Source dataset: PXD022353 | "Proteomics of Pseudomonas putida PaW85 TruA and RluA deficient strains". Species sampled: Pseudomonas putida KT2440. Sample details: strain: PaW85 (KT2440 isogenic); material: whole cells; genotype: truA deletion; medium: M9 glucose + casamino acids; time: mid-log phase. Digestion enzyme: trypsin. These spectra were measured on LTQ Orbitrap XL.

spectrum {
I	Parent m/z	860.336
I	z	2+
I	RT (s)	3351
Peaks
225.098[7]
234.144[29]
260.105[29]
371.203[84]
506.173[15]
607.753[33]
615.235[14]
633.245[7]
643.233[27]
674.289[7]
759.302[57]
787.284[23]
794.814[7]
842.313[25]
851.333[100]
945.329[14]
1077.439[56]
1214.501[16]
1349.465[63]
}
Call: MAGMDHGNMTGMDHSK
Reliability: 99%
Modifications: none
Calculated mass: 1718.6633 Da
Share of listed intensity explained: 95%
Observed mass: 1718.657 Da
Residues whose order the peaks leave open: M4-D5, G7-M9, G11-D13
Fragment assignments:
p-H2O 2+ 851.333
y3 371.203
b13 1349.465
y14 2+ 759.302
y10 1077.439
y11 2+ 607.753
y2 234.144
b3 260.105
b6 643.233
b15 2+ 787.284
y11 1214.501
b5 506.173
a6 615.235
b9 945.329
y15 2+ 794.814
y6 674.289
int. HS 225.098